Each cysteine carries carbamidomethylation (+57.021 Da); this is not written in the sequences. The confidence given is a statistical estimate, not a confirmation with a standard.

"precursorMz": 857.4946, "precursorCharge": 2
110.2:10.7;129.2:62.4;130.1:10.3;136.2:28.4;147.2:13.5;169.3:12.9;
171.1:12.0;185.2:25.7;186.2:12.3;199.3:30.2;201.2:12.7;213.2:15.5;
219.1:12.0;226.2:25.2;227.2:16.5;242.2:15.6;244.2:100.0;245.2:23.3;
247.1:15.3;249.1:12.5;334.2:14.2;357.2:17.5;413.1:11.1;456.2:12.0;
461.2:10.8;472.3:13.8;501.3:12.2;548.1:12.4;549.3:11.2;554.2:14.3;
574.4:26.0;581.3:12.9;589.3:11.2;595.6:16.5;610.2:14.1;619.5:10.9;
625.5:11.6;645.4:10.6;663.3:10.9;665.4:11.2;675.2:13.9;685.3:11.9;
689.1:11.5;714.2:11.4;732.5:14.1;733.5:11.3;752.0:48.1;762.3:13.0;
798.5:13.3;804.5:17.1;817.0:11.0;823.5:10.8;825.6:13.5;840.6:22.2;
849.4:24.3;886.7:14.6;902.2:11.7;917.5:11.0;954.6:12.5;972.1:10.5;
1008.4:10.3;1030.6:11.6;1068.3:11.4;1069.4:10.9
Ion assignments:
147.2 y1 +K
244.2 y2 +P
357.2 y3 +I
472.3 y4 +D
732.5 y6 +LF
213.2 b2 +VL
456.2 b4 +KD
685.3 b6 +DN
798.5 b7 +L
129.2 y1-H2O
226.2 y2-H2O
185.2 a2
Call: VLKDDNLLALFDIPK, 99%
Calculated mass: 1712.9713 Da; Error: +2.0 ppm; Share of listed intensity explained: 30%; Bond coverage: 9 of 14; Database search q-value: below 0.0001; Observed mass: 1712.975 Da

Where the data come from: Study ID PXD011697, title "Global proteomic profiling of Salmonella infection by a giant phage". The sample was taken from Salmonella phage SPN3US. Sample details: material: cells; medium: M9CA medium with glucose. The peptides result from digestion with trypsin. Run on Orbitrap Fusion Lumos. The fragment scans are low resolution (about ±0.5 m/z).